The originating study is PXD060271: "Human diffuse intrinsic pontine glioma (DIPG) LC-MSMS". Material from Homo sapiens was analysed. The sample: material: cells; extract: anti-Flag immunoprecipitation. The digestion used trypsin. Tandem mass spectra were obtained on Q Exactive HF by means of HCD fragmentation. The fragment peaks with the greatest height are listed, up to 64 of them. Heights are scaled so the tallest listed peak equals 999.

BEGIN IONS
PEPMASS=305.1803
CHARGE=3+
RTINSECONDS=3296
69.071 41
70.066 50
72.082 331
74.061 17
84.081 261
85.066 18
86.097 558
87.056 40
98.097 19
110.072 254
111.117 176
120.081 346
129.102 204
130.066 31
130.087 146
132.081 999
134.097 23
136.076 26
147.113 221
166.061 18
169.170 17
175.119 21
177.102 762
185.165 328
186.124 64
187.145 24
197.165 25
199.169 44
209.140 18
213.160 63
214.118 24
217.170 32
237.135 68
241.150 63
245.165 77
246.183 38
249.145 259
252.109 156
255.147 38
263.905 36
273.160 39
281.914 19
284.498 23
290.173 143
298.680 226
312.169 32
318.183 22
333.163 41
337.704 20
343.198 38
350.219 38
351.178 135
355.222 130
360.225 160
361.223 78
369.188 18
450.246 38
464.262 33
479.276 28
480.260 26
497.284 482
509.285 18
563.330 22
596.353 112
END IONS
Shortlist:
#1 [Carbamidomethyl]-FLVHNVK | 85%
#2 none of these | 15%
Bonds covered: 6 of 6 | Source protein: Large ribosomal subunit protein eL32 (RPL32, P62910) | Taxon: Homo sapiens | Measured neutral mass: 912.519 Da
Peak labels:
mz,ion
147.113,y1
74.061,y1++
246.183,y2
360.225,y3
497.284,y4
249.145,y4++
596.353,y5
298.680,y5++
355.222,y6++
318.183,b2
129.102,y1-H2O
130.087,y1-NH3
343.198,y3-NH3
479.276,y4-H2O
480.260,y4-NH3
177.102,a1
185.165,internal-LV-CO
186.124,internal-NV-CO
209.140,internal-VH-CO
213.160,internal-LV
214.118,internal-NV
237.135,internal-VH
252.109,internal-HN
350.219,internal-LVH
351.178,internal-VHN
450.246,internal-VHNV
464.262,internal-LVHN
72.082,V immonium
84.081,K-NH3 immonium
86.097,L/I immonium
87.056,N immonium
110.072,H immonium
120.081,F immonium